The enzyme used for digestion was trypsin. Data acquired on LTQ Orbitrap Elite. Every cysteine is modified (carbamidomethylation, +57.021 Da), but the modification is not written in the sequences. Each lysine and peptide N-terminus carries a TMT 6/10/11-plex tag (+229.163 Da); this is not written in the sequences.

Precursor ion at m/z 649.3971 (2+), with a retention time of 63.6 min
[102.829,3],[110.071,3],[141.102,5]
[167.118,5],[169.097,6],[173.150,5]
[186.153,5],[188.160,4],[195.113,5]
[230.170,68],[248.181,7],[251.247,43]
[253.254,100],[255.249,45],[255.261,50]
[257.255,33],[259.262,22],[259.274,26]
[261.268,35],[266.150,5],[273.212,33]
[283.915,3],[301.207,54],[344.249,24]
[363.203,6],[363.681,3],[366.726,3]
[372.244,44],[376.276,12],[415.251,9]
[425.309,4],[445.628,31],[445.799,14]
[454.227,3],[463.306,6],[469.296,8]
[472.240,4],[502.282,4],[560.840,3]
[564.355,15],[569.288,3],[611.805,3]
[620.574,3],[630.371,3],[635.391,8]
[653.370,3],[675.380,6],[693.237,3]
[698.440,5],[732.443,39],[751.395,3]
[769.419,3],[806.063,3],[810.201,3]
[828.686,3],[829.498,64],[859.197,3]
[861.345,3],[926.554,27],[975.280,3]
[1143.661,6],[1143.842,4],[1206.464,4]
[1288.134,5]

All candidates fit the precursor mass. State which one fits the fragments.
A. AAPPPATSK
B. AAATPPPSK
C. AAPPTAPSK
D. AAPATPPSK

AAPPPATSK, choice A. Looking at matched b and y ions, we get 12 for A, 5 for B, 10 for C and 8 for D.

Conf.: almost certain, 99%
Identified fragments: tag ion (230.170), int APP (266.150), a1 (273.212), b1 (301.207), a2 (344.249), int APPP (363.203), y5^2 (366.726), b2 (372.244), y1 (376.276), y6^2 (415.251), int PPATS (454.227), y2 (463.306), b3 (469.296), y3 (564.355), y4 (635.391), y5 (732.443), y6 (829.498), y7 (926.554)